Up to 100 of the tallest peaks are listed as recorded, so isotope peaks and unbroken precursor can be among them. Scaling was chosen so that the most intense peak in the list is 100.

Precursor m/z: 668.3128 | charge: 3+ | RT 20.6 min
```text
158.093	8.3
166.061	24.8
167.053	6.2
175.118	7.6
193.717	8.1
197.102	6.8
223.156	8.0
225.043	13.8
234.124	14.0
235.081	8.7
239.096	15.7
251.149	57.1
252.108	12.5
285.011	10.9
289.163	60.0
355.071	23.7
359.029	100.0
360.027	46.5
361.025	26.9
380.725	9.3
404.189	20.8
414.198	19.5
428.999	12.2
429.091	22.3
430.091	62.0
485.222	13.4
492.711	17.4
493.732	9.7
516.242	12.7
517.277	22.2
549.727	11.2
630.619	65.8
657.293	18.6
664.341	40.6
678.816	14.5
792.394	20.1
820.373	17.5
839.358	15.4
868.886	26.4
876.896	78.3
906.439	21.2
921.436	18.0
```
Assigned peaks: 876.896 is y15++ | 630.619 is y16+++ | 289.163 is y3 | 251.149 is b2 | 664.341 is y6 | 517.277 is y5 | 906.439 is y8 | 404.189 is y4 | 792.394 is y7 | 485.222 is b8++ | 158.093 is y1-NH3 | 223.156 is a2 | 175.118 is y1
ID: IHNHESHNQNQFIDGGR
ID confidence: very strong
Molecular formula: C83H123N31O28 | Precursor mass error: +0.6 ppm | Intensity explained: 41% | Bond coverage: 10 of 16 | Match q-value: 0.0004

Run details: Derived from Arabidopsis thaliana. PSB-D Arabidopsis cell suspension cultures expressing AtEH1-linker-TurboID; biotinylated proteins streptavidin-enriched and digested; LC-MS/MS on Q Exactive; Mascot search; enrichment scored against unrelated-bait TurboID datasets. Recorded for this sample: strain: PSB-D; material: cell suspension culture. The peptides result from digestion with trypsin. The mass spectrometer used for acquisition was Q Exactive.